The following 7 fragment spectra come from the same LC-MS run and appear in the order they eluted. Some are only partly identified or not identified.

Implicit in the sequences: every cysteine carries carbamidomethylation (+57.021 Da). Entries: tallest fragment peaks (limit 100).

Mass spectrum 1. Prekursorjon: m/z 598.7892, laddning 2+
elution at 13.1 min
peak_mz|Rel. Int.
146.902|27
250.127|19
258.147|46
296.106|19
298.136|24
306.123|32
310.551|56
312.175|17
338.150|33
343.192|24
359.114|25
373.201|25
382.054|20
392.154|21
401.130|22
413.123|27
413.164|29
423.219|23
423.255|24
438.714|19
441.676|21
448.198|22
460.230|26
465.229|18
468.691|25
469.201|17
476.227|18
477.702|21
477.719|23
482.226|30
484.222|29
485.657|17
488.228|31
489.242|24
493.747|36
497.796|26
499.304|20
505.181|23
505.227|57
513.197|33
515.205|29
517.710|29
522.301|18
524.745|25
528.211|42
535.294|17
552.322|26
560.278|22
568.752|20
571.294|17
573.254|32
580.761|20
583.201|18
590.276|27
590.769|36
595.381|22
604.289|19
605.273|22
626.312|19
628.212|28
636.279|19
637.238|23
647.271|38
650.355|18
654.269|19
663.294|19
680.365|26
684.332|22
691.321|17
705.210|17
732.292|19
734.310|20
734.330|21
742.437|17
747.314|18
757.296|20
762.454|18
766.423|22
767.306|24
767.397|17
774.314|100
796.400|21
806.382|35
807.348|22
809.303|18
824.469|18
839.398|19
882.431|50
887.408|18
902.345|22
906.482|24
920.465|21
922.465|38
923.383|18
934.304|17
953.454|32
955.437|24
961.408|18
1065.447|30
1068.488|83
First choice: KDADSEQIYK
Conf.: confident
Could also be: none
Formula: C51H81N13O20
Theoretical neutral mass: 1195.5721 Da
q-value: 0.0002
Precursor neutral mass: 1195.564 Da
Labelled peaks: 298.136: b3-NH3, 413.164: b4-NH3, 423.255: y3, 590.276: precursor-NH3(2+), 680.365: y5, 757.296: b7-NH3, 767.397: y6, 774.314: b7, 882.431: y7, 887.408: b8, 953.454: y8, 1068.488: y9

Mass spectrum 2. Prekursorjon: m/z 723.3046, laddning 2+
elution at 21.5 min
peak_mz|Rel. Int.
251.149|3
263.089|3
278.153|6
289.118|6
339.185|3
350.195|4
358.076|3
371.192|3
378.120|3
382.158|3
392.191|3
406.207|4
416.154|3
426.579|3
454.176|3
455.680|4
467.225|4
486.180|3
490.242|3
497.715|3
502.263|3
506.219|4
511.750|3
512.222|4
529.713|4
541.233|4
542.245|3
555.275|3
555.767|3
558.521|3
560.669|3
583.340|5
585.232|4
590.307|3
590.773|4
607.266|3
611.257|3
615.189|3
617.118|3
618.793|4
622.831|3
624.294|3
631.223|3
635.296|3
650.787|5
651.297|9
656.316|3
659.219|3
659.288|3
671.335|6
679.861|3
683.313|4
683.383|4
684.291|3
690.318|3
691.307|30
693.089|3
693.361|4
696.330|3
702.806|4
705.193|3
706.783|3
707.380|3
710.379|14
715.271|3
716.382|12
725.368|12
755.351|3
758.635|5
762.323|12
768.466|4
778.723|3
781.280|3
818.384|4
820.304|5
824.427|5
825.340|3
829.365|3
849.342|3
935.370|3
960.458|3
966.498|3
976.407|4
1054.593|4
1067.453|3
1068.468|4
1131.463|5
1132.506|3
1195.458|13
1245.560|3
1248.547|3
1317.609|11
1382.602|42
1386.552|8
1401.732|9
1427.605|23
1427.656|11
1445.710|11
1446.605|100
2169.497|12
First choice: HISM(+15.99)NYM(+15.99)MQMK
Conf.: possible
Could also be: HISM(+15.99)NYMM(+15.99)QMK (possible)
Too few site-determining ions to place the modification firmly.
Precursor neutral mass: 1444.595 Da
Labelled peaks for the leading candidate: 251.149: b2, 278.153: y2, 406.207: y3, 684.291: y5, 691.307: precursor-CH4SO(2+), 762.323: b6, 1131.463: y9-CH4SO, 1195.458: y9

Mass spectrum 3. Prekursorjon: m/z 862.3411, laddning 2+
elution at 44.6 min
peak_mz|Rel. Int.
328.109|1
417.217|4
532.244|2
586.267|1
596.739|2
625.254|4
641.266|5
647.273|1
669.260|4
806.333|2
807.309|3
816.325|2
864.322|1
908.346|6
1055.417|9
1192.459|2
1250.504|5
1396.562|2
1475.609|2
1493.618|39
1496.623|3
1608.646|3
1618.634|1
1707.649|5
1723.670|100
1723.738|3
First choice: DDPFGHFTCDDAGNR
Conf.: confident
Could also be: none
Formula: C71H98N22O27S
Theoretical neutral mass: 1722.6692 Da
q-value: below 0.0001
Precursor neutral mass: 1722.668 Da
Labelled peaks: 328.109: b3, 417.217: y4, 532.244: y5, 596.739: y10(2+), 625.254: y11(2+), 641.266: a6, 647.273: y6, 669.260: b6, 807.309: y7, 816.325: b7, 908.346: y8, 1055.417: y9, 1396.562: y12, 1475.609: y13-H2O, 1493.618: y13, 1608.646: y14, 1723.670: precursor

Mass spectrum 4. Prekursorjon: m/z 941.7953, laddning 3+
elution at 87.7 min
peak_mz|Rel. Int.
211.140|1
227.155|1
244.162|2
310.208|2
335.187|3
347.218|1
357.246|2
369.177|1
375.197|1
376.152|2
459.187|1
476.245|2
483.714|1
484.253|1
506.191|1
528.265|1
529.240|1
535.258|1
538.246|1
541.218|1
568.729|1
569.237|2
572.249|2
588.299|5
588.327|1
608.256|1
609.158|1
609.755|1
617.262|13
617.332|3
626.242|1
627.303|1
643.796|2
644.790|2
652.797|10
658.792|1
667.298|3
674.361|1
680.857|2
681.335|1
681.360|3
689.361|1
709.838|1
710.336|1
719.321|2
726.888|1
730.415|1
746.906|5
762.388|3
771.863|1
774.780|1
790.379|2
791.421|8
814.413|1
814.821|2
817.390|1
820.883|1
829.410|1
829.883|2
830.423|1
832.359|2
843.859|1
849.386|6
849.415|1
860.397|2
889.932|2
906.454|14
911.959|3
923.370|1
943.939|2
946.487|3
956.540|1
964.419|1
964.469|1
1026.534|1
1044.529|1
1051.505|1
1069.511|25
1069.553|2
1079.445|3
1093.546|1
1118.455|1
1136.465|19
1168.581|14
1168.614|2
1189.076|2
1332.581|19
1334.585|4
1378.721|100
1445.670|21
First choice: FGIGTCNVDDGPVIPIVYDTGNAISTK
Conf.: confident
Could also be: none
Formula: C124H195N31O42S
Theoretical neutral mass: 2822.3797 Da
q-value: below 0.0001
Precursor neutral mass: 2822.364 Da
Labelled peaks: 335.187: y3, 369.177: int(DGPV), 375.197: b4, 476.245: b5, 535.258: y10(2+), 588.299: int(PIVYD), 680.857: y13-H2O(2+), 681.360: y13-NH3(2+), 791.421: y8, 832.359: b8-NH3, 849.386: b8, 906.454: y9, 964.419: b9, 1051.505: y10-H2O, 1069.511: y10, 1079.445: b10, 1118.455: b11-H2O, 1136.465: b11, 1168.581: y11, 1332.581: b13, 1378.721: y13, 1445.670: b14

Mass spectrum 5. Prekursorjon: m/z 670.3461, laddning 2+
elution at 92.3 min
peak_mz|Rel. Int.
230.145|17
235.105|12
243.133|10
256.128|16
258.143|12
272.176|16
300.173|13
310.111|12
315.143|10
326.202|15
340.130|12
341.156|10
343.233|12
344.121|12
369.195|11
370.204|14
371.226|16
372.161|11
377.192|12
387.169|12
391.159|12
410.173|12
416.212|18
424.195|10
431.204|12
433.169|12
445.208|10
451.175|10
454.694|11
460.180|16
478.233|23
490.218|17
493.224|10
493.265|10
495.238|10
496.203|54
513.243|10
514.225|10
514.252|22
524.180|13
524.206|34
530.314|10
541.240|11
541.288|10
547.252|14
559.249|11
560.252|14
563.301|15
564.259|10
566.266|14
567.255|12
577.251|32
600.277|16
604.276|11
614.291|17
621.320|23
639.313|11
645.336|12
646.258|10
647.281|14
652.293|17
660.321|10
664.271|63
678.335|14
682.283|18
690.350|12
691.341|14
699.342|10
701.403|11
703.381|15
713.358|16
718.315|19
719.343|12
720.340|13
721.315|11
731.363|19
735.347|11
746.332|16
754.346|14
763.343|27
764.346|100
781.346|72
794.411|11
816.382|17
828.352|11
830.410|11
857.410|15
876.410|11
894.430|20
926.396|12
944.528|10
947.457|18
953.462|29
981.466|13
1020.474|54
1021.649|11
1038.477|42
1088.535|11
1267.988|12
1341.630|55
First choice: VSAYSSWISGIIG
Conf.: probable
Could also be: none
Formula: C62H94N14O19
Theoretical neutral mass: 1338.6820 Da
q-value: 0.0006
Precursor neutral mass: 1338.678 Da
Labelled peaks: 258.143: b3, 763.343: b7-H2O, 781.346: b7, 894.430: b8, 953.462: a9, 981.466: b9, 1020.474: b10-H2O, 1038.477: b10

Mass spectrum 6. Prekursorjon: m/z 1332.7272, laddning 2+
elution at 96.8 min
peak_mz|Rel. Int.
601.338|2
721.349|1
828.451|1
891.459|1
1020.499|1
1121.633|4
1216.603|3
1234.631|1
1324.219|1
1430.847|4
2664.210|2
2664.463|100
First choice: SSFAIQSGLETIVPIPNPLVQIGQR
Conf.: probable
Could also be: none
Formula: C120H198N32O36
Theoretical neutral mass: 2663.4647 Da
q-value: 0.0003
Precursor neutral mass: 2663.440 Da
Labelled peaks: 601.338: y5, 721.349: b7, 891.459: b9, 1020.499: b10, 1121.633: y10, 1216.603: b12-H2O, 1234.631: b12, 1324.219: precursor-NH3(2+), 1430.847: y13, 2664.463: precursor

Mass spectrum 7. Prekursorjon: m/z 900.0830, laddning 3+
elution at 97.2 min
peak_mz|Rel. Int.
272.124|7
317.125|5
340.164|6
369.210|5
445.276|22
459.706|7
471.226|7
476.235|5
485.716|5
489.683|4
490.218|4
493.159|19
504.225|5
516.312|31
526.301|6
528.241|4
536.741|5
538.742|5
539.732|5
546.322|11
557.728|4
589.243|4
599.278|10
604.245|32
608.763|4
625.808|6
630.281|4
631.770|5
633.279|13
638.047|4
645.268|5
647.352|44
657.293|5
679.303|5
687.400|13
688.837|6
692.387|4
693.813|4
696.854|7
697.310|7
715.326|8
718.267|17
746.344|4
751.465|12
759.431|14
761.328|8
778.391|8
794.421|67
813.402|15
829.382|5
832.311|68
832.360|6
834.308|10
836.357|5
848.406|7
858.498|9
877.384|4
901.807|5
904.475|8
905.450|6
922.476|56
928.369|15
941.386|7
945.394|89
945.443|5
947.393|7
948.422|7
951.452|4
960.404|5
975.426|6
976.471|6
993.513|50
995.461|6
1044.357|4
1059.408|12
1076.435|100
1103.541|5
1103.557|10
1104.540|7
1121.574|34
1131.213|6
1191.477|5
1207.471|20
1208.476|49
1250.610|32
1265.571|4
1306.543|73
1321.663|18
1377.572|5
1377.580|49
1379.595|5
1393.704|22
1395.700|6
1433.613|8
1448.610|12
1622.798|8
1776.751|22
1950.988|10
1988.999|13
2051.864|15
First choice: TM(+15.99)EDPQNLMMVAAEQAQFMANLAK
Conf.: confident
Could also be: none
Formula: C113H184N30O38S4
Theoretical neutral mass: 2697.2271 Da
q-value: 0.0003
Precursor neutral mass: 2697.227 Da
Labelled peaks: 272.124: int(AAE), 317.125: int(MAN), 445.276: y4, 493.159: b4, 516.312: y5, 625.808: y11(2+), 647.352: y6, 696.854: y13(2+), 715.326: int(PQNLMM), 718.267: b6, 794.421: y7, 832.311: b7, 905.450: y8-NH3, 922.476: y8, 928.369: b8-NH3, 945.394: b8, 993.513: y9, 1059.408: b9-NH3, 1076.435: b9, 1103.541: y20(2+), 1104.540: y10-NH3, 1121.574: y10, 1207.471: b10, 1250.610: y11, 1306.543: b11, 1321.663: y12, 1377.580: b12, 1448.610: b13, 1622.798: y15, 1776.751: b16, 2051.864: b18

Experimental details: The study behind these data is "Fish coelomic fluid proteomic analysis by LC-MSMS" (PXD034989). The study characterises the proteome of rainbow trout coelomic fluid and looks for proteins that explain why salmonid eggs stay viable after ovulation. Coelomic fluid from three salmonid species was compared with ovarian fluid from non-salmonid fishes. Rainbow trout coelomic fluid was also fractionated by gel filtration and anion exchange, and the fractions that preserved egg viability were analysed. The protease here was trypsin. Recorded on timsTOF Pro.